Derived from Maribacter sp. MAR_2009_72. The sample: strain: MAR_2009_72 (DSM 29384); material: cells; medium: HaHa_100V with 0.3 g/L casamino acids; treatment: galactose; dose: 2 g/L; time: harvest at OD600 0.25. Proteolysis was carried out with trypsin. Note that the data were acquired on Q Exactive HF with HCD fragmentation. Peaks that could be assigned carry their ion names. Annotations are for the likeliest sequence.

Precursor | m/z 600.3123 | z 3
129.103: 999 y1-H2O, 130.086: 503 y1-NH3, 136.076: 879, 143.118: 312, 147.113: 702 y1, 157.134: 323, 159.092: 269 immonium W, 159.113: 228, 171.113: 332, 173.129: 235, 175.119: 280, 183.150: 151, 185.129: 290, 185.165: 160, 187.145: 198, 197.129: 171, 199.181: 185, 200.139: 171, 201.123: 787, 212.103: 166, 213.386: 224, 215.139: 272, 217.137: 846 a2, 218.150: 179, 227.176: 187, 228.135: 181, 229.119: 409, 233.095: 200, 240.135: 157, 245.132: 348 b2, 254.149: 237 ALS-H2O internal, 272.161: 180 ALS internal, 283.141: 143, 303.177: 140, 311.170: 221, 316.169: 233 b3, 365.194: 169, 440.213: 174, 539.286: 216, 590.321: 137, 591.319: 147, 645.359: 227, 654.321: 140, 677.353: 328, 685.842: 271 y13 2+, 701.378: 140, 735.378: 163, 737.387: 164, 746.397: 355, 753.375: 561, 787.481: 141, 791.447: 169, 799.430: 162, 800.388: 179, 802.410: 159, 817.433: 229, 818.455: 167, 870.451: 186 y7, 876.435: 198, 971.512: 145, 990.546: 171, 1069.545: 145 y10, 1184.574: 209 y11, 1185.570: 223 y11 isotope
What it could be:
1. MIALSVDGAASHAEWIK - 65%
2. MLALSVDGAASHAEWIK - 25%
Precursor neutral mass: 1797.915 Da
Likely co-fragmented peptide: VPNVEVDVEATQEAVAK (3+), giving 197.129 = b2; 218.150 = y2; 311.170 = b3; 539.286 = b5; 645.359 = y6; 753.375 = b7